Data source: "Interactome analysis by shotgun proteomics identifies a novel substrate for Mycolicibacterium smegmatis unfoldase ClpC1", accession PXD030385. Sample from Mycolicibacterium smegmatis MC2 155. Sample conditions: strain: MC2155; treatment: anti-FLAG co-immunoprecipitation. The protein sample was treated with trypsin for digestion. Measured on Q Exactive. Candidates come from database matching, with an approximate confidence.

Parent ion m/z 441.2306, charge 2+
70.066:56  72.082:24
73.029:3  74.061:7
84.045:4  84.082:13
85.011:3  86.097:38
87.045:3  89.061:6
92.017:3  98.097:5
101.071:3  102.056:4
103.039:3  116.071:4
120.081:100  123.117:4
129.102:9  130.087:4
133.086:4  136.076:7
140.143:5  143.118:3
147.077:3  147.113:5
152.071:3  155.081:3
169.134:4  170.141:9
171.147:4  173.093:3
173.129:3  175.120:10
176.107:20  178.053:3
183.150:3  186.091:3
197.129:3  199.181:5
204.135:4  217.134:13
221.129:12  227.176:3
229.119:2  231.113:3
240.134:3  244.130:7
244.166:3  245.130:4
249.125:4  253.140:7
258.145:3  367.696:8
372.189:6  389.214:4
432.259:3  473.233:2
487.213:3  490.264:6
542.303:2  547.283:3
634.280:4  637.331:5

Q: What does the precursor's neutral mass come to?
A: Result 880.447 Da; calc: (m/z − 1.00728) × 2.

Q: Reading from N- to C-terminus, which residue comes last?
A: K, that is, lysine.

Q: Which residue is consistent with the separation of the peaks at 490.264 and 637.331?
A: The spacing comes out at 147.067. That corresponds to phenylalanine (F), residue mass 147.068.

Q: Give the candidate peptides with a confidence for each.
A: FPFTANGK 99%

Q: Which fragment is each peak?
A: 147.113 (y1) | 204.135 (y2) | 389.214 (y4) | 490.264 (y5) | 637.331 (y6) | 367.696 (y7(2+)) | 245.130 (b2) | 129.102 (y1-18) | 130.087 (y1-17) | 372.189 (y4-17) | 473.233 (y5-17) | 217.134 (a2) | 155.081 (int(TA-18)) | 173.093 (int(TA)) | 221.129 (int(FT-28)) | 231.113 (int(FT-18)) | 249.125 (int(FT)) | 70.066 (immonium P) | 74.061 (immonium T) | 84.082 (immonium K-17) | 120.081 (immonium F)

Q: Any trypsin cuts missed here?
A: Zero.

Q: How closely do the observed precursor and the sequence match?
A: Referenced to the computed m/z of 441.2294, the error is +2.7 ppm.